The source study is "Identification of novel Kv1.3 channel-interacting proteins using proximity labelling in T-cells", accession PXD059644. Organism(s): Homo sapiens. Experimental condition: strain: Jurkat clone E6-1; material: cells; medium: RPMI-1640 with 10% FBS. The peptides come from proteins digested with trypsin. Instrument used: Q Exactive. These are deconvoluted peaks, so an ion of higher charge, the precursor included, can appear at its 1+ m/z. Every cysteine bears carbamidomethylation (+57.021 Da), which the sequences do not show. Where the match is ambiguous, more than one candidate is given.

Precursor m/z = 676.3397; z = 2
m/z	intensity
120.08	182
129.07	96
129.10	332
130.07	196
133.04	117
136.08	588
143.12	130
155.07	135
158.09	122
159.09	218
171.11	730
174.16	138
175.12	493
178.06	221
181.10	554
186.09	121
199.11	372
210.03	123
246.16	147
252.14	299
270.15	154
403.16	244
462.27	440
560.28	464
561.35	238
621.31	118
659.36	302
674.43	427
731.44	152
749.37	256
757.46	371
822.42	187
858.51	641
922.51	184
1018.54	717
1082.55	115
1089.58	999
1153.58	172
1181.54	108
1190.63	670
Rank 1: PTACTM[Oxidation]LVSSLR
Est. probability: 99%
Modified residues: oxidation on M6
Formula: C55H98N16O19S2
Calculated monoisotopic mass: 1350.6636 Da
Error: +1.0 ppm
Intensity explained: 62%
Organism: Homo sapiens
Measured neutral mass: 1350.665 Da
Ion assignments:
* 175.12 = y1+
* 462.27 = y4+
* 674.43 = y6+
* 922.51 = y8+
* 1082.55 = y9+
* 1153.58 = y10+
* 199.11 = b2+
* 270.15 = b3+
* 158.09 = y1-NH3+
* 757.46 = y7-CH4SO+
* 858.51 = y8-CH4SO+
* 1018.54 = y9-CH4SO+
* 1089.58 = y10-CH4SO+
* 1190.63 = y11-CH4SO+
* 181.10 = b2-H2O+
* 252.14 = b3-H2O+
* 171.11 = a2+
* 133.04 = imm C(cam)